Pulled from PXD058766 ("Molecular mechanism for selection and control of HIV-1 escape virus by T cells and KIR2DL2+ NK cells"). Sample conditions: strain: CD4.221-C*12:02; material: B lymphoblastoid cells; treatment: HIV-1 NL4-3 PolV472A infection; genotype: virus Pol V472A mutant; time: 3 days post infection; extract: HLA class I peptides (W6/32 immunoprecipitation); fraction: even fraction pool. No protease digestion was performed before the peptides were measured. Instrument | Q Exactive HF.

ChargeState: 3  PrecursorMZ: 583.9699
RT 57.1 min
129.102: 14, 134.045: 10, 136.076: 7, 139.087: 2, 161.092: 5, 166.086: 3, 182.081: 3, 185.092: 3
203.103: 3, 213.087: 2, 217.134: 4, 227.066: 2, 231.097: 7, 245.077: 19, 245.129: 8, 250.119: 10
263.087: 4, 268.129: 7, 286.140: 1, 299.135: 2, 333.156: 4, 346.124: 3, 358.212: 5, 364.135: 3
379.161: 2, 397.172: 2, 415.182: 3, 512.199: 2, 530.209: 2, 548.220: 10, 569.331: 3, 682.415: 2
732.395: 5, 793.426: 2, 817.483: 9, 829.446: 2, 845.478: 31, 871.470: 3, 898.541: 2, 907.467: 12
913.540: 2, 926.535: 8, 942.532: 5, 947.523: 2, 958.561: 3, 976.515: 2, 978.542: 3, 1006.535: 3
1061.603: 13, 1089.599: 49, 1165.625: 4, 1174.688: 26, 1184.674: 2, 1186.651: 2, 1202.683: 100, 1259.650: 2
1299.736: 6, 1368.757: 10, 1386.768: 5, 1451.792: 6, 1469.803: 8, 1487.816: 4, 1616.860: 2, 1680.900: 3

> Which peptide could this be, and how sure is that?
RKFHYLPFLPSTED, probability 0.99

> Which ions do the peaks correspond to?
  134.045 y1
  136.076 imm Y
  185.092 internal-PS
  203.103 internal-TE-CO
  213.087 internal-TE-H2O
  217.134 internal-PF-CO
  231.097 internal-TE
  245.077 y2-H2O
  245.129 internal-PF
  263.087 y2
  268.129 internal-PST-H2O
  286.140 internal-PST
  346.124 y3-H2O
  358.212 internal-LPF
  364.135 y3
  415.182 internal-PSTE
  530.209 y5-H2O
  548.220 y5
  569.331 b4
  732.395 b5
  817.483 a6
  845.478 b6
  942.532 b7
  1061.603 a8
  1089.599 b8
  1174.688 a9
  1184.674 b9-H2O
  1202.683 b9
  1299.736 b10
  1368.757 b11-H2O
  1386.768 b11
  1469.803 b12-H2O
  1487.816 b12
  1616.860 b13